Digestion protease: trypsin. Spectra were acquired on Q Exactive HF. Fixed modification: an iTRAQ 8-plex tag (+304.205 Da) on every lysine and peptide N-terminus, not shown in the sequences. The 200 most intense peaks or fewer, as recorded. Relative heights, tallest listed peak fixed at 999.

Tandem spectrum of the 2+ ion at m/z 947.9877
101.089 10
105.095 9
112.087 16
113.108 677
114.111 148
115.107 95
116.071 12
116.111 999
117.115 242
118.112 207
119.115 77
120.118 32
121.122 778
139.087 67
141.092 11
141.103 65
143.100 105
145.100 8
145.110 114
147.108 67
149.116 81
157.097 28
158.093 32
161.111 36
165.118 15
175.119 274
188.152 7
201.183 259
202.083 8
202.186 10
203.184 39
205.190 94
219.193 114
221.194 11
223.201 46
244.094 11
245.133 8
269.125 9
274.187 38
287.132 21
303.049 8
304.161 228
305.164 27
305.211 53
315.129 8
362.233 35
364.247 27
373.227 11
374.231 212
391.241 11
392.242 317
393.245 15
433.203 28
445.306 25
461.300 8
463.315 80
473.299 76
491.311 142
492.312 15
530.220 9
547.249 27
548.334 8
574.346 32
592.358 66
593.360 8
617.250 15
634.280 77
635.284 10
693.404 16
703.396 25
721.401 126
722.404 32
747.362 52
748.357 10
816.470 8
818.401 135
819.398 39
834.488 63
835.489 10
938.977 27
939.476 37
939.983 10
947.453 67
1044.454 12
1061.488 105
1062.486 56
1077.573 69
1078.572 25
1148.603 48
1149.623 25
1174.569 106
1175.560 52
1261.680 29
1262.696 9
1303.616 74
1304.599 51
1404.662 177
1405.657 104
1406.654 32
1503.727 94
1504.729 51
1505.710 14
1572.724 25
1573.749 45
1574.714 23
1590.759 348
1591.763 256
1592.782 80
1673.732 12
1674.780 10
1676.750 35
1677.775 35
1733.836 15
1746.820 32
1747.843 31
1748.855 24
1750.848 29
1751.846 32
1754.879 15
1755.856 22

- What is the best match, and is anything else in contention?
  {"SVTELNEALSNEER": 0.99}

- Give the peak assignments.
  175.119 [y1], 304.161 [y2], 433.203 [y3], 547.249 [y4], 634.280 [y5], 747.362 [y6], 818.401 [y7], 1061.488 [y9], 1174.569 [y10], 1303.616 [y11], 1404.662 [y12], 1503.727 [y13], 392.242 [b1], 491.311 [b2], 592.358 [b3], 721.401 [b4], 834.488 [b5], 1077.573 [b7], 1148.603 [b8], 1261.680 [b9], 158.093 [y1-NH3], 287.132 [y2-NH3], 530.220 [y4-NH3], 617.250 [y5-NH3], 1044.454 [y9-NH3], 473.299 [b2-H2O], 574.346 [b3-H2O], 703.396 [b4-H2O], 816.470 [b5-H2O], 364.247 [a1], 463.315 [a2], 693.404 [a4], 938.977 [precursor-H2O++], 939.476 [precursor-NH3++], 202.083 [SN internal], 244.094 [NE internal], 315.129 [NEA internal], 112.087 [R-NH3 immonium], 305.211 [whole tag], 113.108 [reporter ion], 114.111 [reporter ion], 115.107 [reporter ion], 116.111 [reporter ion], 117.115 [reporter ion], 118.112 [reporter ion], 119.115 [reporter ion], 120.118 [reporter ion], 121.122 [reporter ion], 305.164 [y2 isotope], 393.245 [b1 isotope], 492.312 [b2 isotope], 593.360 [b3 isotope], 635.284 [y5 isotope], 722.404 [b4 isotope], 819.398 [y7 isotope], 835.489 [b5 isotope], 939.983 [precursor-NH3++ isotope], 1062.486 [y9 isotope], 1078.572 [b7 isotope], 1405.657 [y12 isotope], 1406.654 [y12 2nd isotope], 1504.729 [y13 isotope]

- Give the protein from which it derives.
  Tyrosine 3-monooxygenase/tryptophan 5-monooxygenase activation protein gamma (A0A3Q1FM47), residues 29 to 42 (other genes whose proteins hold it: 1).

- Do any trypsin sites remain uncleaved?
  No.